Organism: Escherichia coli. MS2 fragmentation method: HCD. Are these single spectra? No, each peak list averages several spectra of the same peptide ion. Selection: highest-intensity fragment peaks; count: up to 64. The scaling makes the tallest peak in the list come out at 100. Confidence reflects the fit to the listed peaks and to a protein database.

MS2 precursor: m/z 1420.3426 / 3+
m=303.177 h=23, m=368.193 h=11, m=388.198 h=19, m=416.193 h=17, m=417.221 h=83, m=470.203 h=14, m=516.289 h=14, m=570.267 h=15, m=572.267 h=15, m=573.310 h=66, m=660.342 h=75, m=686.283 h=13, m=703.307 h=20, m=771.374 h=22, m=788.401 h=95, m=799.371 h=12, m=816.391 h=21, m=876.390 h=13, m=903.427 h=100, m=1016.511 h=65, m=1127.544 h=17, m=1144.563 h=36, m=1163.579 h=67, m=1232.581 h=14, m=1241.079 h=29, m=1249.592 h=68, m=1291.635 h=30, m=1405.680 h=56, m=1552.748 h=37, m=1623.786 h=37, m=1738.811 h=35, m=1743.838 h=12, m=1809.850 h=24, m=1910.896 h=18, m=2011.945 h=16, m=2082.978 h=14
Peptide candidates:
#1 NASLGEMITNLSGMGVSVPNGFATTADAFNQFLDQSGVNQR, probability 99%
Mods: none | Chemical formula: C181H284N52O63S2 | Theoretical neutral mass: 4258.0059 Da | Explained intensity: 94%
Ions assigned:
* 303.177 = y2
* 368.193 = b4-H2O
* 416.193 = internal-PNGF
* 417.221 = y3
* 516.289 = y4
* 572.267 = b6
* 573.310 = y5
* 660.342 = y6
* 686.283 = b7-NH3
* 703.307 = b7
* 771.374 = y7-NH3
* 788.401 = y7
* 799.371 = b8-NH3
* 816.391 = b8
* 903.427 = y8
* 1016.511 = y9
* 1127.544 = b11-NH3
* 1144.563 = b11
* 1163.579 = y10
* 1241.079 = y23-NH3(2+)
* 1249.592 = y23(2+)
* 1291.635 = y11
* 1405.680 = y12
* 1552.748 = y13
* 1623.786 = y14
* 1738.811 = y15
* 1743.838 = b18-H2O
* 1809.850 = y16
* 1910.896 = y17
* 2011.945 = y18
* 2082.978 = y19